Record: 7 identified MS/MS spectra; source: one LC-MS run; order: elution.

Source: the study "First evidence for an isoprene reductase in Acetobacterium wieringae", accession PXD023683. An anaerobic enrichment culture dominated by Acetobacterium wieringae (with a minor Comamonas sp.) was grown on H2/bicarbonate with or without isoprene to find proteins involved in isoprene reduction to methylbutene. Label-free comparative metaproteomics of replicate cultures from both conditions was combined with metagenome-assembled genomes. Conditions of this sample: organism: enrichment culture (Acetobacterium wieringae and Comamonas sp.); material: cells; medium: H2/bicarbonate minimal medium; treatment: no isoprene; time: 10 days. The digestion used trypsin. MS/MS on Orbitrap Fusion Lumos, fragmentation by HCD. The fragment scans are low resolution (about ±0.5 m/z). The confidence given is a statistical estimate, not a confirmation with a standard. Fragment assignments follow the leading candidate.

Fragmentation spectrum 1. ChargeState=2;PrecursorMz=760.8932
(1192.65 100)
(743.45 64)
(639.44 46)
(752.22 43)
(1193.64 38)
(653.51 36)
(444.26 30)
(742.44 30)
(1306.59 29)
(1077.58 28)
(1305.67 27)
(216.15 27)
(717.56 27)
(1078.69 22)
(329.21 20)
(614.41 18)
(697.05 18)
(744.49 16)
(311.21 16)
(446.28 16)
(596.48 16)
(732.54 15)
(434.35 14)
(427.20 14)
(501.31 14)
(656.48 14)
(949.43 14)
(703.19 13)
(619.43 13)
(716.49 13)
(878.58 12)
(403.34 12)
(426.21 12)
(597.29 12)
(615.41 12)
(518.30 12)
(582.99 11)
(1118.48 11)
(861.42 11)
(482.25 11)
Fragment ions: 403.34: y3 +KQK; 518.30: y4 +D; 619.43: y5 +T; 732.54: y6 +L; 861.42: y7 +E; 1077.58: y9 +SE; 1192.65: y10 +N[Deamidated]; 1305.67: y11 +I; 653.51: y11 2+; 717.56: y12 2+ +K; 216.15: b2 +SK; 329.21: b3 +I; 444.26: b4 +N[Deamidated]; 1118.48: b10; 501.31: y4-NH3; 311.21: b3-H2O; 426.21: b4-H2O; 427.20: b4-NH3; 752.22: p-H2O 2+; 1078.69: y9 13C; 1193.64: y10 13C
What it could be:
* SKIN[Deamidated]SEELTDKQK (confidence 99%)
Modifications: deamidation on N4
Molecular formula: C63H109N17O26
Backbone bonds with an ion: 9 of 12

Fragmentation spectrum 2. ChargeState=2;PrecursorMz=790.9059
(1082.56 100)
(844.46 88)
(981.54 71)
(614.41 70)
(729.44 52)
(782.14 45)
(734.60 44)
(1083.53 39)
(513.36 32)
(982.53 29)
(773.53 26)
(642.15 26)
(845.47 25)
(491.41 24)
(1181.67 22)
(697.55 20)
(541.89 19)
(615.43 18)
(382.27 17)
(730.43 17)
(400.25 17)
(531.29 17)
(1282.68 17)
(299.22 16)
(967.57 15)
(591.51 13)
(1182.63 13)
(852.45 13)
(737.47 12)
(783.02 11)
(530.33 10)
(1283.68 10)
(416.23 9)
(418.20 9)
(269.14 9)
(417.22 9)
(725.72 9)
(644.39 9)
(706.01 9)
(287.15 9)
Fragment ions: 416.23: y3 +QIR; 513.36: y4 +P; 614.41: y5 +T; 729.44: y6 +D; 844.46: y7 +N[Deamidated]; 981.54: y8 +H; 491.41: y8 2+; 1082.56: y9 +T; 541.89: y9 2+; 1181.67: y10 +V; 591.51: y10 2+; 1282.68: y11 +T; 642.15: y11 2+; 706.01: y12 2+ +Q; 734.60: y13 2+ +G; 299.22: b3 +IGQ; 400.25: b4 +T; 737.47: b7 +VTH; 852.45: b8 +N[Deamidated]; 967.57: b9 +D; 382.27: b4-H2O; 782.14: p-H2O 2+; 615.43: y5 13C; 730.43: y6 13C; 845.47: y7 13C; 982.53: y8 13C; 1083.53: y9 13C; 1182.63: y10 13C; 1283.68: y11 13C
What it could be:
* IGQTVTHN[Deamidated]DTPQIR (confidence 99%)
Modifications: deamidation on N8
Molecular formula: C66H109N21O24
Backbone bonds with an ion: 11 of 13

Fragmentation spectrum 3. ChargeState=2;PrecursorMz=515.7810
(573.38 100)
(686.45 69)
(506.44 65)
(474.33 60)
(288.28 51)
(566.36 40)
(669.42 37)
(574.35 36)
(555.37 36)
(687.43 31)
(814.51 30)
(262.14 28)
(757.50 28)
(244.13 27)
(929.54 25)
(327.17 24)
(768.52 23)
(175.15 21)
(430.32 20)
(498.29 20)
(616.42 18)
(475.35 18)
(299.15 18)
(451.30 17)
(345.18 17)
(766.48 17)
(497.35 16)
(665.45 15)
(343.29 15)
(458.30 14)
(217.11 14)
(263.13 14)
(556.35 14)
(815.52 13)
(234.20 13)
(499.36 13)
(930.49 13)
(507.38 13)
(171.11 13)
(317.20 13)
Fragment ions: 175.15: y1 +R; 288.28: y2 +L; 474.33: y4 +GE; 573.38: y5 +V; 686.45: y6 +I; 757.50: y7 +A; 814.51: y8 +G; 929.54: y9 +N[Deamidated]; 217.11: b2 +TN[Deamidated]; 345.18: b4 +GA; 458.30: b5 +I; 669.42: y6-NH3; 327.17: b4-H2O; 317.20: a4; 506.44: p-H2O 2+; 475.35: y4 13C; 574.35: y5 13C; 687.43: y6 13C; 815.52: y8 13C; 930.49: y9 13C
What it could be:
* TN[Deamidated]GAIVGELR (confidence 98%)
Modifications: deamidation on N2
Molecular formula: C43H75N13O16
Backbone bonds with an ion: 8 of 9

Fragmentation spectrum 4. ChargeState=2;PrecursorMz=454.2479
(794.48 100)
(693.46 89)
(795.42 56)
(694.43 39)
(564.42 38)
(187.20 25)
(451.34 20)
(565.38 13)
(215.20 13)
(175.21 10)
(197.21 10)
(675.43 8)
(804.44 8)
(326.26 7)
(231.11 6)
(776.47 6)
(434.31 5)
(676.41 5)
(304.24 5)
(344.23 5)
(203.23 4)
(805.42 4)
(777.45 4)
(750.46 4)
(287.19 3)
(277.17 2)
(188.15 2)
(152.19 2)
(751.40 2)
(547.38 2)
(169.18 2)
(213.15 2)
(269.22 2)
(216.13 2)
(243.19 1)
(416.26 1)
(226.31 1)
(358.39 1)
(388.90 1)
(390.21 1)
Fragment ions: 175.21: y1 +R; 304.24: y2 +E; 451.34: y3 +F; 564.42: y4 +L; 693.46: y5 +E; 794.48: y6 +T; 215.20: b2 +IT; 344.23: b3 +E; 287.19: y2-NH3; 434.31: y3-NH3; 675.43: y5-H2O; 776.47: y6-H2O; 197.21: b2-H2O; 326.26: b3-H2O; 187.20: a2; 565.38: y4 13C; 694.43: y5 13C; 795.42: y6 13C
What it could be:
* ITELFER (confidence 99%)
Modifications: none
Molecular formula: C41H66N10O13
Backbone bonds with an ion: 6 of 6

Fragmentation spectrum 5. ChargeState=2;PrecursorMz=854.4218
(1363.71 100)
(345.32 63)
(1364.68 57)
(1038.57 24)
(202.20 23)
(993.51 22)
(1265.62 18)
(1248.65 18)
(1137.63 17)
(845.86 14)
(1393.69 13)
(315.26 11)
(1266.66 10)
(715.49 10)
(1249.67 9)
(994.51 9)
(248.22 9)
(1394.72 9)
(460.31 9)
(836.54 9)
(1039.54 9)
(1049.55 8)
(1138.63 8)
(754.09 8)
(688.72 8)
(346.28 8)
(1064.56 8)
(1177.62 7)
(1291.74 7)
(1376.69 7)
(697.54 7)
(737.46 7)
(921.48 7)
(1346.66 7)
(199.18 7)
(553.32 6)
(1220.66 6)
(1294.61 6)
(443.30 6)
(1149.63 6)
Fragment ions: 248.22: y2 +TK; 345.32: y3 +P; 460.31: y4 +D; 715.49: y7 +AIA; 1038.57: y9 +WD[Cation:Na]; 1137.63: y10 +V; 1265.62: y11 +Q; 1393.69: y12 +Q; 754.09: y13 2+ +I; 202.20: b2 +SN; 315.26: b3 +I; 993.51: b8; 1064.56: b9 +A; 1177.62: b10 +I; 1248.65: b11 +A; 1363.71: b12 +D; 1376.69: y12-NH3; 553.32: b5-H2O; 1346.66: b12-NH3; 1149.63: a10; 1220.66: a11; 994.51: b8 13C; 1039.54: y9 13C; 1138.63: y10 13C; 1249.67: b11 13C; 1266.66: y11 13C; 1364.68: b12 13C; 1394.72: y12 13C
What it could be:
* SNIQQVWDAIADPTK with a sodium ion in place of a proton (+21.982 Da); the site is not settled (confidence 90%)

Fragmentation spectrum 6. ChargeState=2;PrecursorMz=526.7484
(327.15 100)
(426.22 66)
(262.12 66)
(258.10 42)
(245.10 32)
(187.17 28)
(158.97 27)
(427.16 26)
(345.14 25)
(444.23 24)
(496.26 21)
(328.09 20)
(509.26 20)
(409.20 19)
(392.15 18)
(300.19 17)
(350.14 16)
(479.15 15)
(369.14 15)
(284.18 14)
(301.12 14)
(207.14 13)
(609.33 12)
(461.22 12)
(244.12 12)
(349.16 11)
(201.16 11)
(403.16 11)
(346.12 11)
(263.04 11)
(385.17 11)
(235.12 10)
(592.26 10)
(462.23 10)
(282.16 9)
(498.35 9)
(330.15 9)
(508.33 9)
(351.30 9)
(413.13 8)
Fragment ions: 262.12: y2 +NE; 409.20: y3 +F; 496.26: y4 +S; 609.33: y5 +I; 158.97: b1 +[Carbamyl]-D; 258.10: b2 +V; 345.14: b3 +S; 444.23: b4 +V; 244.12: y2-H2O; 245.10: y2-NH3; 392.15: y3-NH3; 479.15: y4-NH3; 592.26: y5-NH3; 327.15: b3-H2O; 426.22: b4-H2O; 427.16: b4-H2O 13C
What it could be:
* [Carbamyl]-DVSVISFNE (confidence 90%)
Modifications: carbamylation on the N-terminus
Molecular formula: C45H69N11O18
Backbone bonds with an ion: 7 of 8

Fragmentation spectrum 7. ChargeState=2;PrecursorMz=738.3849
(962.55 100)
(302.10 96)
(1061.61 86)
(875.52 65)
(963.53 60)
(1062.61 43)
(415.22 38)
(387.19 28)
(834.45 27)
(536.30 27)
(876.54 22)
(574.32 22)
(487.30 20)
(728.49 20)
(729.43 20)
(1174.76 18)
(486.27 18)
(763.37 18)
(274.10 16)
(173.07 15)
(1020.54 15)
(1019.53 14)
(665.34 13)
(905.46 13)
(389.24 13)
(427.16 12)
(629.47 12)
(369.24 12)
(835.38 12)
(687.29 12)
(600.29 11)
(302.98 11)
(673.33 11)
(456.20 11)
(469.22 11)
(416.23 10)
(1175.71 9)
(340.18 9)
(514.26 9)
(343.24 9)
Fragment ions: 389.24: y3 +IEK; 536.30: y4 +F; 665.34: y5 +E; 875.52: y7 +PL; 962.55: y8 +S; 1061.61: y9 +V; 1174.76: y10 +I; 173.07: b2 +N[Deamidated]G; 302.10: b3 +E; 415.22: b4 +I; 514.26: b5 +V; 274.10: a3; 387.19: a4; 486.27: a5; 416.23: b4 13C; 876.54: y7 13C; 963.53: y8 13C; 1062.61: y9 13C; 1175.71: y10 13C
What it could be:
* N[Deamidated]GEIVSPLEFIEK (confidence 98%)
Modifications: deamidation on N1
Molecular formula: C67H106N14O23
Backbone bonds with an ion: 8 of 12